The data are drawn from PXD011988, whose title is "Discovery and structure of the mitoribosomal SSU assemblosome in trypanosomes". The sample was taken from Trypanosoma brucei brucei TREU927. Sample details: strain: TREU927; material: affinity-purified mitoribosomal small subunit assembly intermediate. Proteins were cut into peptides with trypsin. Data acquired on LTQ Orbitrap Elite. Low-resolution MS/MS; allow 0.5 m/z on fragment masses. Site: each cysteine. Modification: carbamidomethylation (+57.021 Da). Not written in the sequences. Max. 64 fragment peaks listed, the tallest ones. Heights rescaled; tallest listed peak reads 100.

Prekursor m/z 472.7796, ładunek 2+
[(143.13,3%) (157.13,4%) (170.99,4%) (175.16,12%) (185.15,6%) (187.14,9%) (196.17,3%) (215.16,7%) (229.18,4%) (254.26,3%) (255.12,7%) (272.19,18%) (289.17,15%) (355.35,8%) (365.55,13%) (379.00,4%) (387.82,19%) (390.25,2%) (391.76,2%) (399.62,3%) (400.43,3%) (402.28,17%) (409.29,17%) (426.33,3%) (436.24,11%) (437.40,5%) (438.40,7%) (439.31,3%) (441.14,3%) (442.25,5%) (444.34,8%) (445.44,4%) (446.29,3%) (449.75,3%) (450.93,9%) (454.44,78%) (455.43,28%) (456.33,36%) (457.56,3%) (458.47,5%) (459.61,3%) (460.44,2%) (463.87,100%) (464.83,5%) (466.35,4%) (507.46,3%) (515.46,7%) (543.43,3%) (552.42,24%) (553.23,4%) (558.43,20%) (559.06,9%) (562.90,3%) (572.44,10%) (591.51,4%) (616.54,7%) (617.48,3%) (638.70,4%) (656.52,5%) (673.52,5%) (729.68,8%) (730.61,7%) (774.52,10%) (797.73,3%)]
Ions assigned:
| m/z | ion |
|---|---|
| 175.16 | y1 |
| 289.17 | y2 |
| 402.28 | y3 |
| 572.44 | y5 |
| 673.52 | y6 |
| 774.52 | y7 |
| 387.82 | y7^2+ |
| 272.19 | b3 |
| 543.43 | b6 |
| 656.52 | b7 |
| 157.13 | y1-H2O |
| 456.33 | y4-NH3 |
| 254.26 | b3-H2O |
| 454.44 | b5-H2O |
| 143.13 | a2 |
| 463.87 | prec-H2O^2+ |
| 455.43 | b5-H2O isotope |
Likeliest peptide: GITTVALNR
Match probability: 0.99
Mods: none | Calculated monoisotopic mass: 943.5451 Da | Precursor error: -0.5 ppm | Intensity explained: 56% | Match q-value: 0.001 | Protein match: Enoyl-CoA delta isomerase 1, mitochondrial (Tb08.30P3.50, Q57V74) | Position in protein: 101-109 | Species: Trypanosoma brucei | Precursor neutral mass: 943.545 Da | Residues whose order the peaks leave open: G1-I2, V5-A6